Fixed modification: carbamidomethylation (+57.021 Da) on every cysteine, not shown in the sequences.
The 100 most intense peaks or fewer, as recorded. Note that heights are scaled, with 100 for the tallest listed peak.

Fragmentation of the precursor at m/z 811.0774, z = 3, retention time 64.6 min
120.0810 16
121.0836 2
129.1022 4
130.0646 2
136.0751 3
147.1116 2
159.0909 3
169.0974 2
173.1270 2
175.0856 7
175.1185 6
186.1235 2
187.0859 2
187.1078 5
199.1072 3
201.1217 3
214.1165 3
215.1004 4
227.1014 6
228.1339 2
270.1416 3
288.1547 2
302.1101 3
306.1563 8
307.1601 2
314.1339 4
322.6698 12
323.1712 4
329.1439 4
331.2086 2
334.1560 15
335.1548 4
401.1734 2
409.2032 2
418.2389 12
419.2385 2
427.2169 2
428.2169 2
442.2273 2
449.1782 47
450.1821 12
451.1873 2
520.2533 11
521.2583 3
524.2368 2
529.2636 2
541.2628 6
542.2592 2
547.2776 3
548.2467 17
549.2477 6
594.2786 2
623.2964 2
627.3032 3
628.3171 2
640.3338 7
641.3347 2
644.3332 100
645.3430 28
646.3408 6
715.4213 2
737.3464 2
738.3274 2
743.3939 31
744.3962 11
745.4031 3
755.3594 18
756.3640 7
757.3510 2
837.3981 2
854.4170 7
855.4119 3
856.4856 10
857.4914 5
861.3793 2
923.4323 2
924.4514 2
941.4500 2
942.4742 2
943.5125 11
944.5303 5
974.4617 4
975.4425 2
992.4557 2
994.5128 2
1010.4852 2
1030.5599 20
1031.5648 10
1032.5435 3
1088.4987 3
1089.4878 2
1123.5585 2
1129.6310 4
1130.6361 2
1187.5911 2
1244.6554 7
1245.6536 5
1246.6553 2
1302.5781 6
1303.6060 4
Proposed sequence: FWDVPESLNVDVSSLVPESGVR
Posterior probability: 99%
Mass error: +1.5 ppm | Explained intensity: 76%
Matched peaks: 644.3332 y6, 449.1782 b3, 743.3939 y7, 1030.5599 y10, 548.2467 b4, 120.0810 imm. F, 334.1560 b2, 450.1821 b3 13C, 418.2389 y4, 322.6698 y6^2+, 744.3962 y7 13C, 520.2533 a4, 943.5125 y9, 856.4856 y8, 1031.5648 y10 13C, 306.1563 a2, 1244.6554 y12, 541.2628 PESLN internal, 227.1014 PE internal, 175.1185 y1, 1302.5781 b11, 549.2477 b4 13C, 187.1078 VS internal, 857.4914 y8 13C, 1245.6536 y12 13C, 323.1712 y6^2+ 13C, 215.1004 DV internal, 974.4617 b8, 314.1339 PES internal, 1129.6310 y11, 329.1439 NVD internal, 159.0909 imm. W, 521.2583 a4 13C, 201.1217 SL internal, 627.3032 b5-H2O, 547.2776 y5, 302.1101 WD internal, 199.1072 PE-CO internal, 1088.4987 b9, 270.1416 SSL-H2O internal, 214.1165 NV internal, 745.4031 y7 13C2, 173.1270 SL-CO internal, 419.2385 y4 13C, 1130.6361 y11 13C, 228.1339 LN internal, 1187.5911 b10, 186.1235 NV-CO internal, 442.2273 LNVD internal, 529.2636 y5-H2O, 451.1873 b3 13C2, 288.1547 SSL internal, 1246.6553 y12 13C2, 427.2169 PESL internal, 861.3793 b7, 169.0974 VS-H2O internal, 307.1601 a2 13C, 942.4742 y18^2+, 331.2086 y3, 121.0836 imm. F 13C

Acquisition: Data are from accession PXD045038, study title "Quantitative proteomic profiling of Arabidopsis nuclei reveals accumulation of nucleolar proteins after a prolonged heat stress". Material from Arabidopsis thaliana was analysed. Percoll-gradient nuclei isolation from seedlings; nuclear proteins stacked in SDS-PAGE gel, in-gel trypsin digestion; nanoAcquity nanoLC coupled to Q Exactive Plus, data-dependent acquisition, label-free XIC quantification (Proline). Sample details: strain: Col-0; material: seedling nuclei; time: 15-day-old seedlings; medium: MS medium with 1% sucrose; extract: nuclear protein extract. Protease: trypsin. MS used: Q Exactive Plus.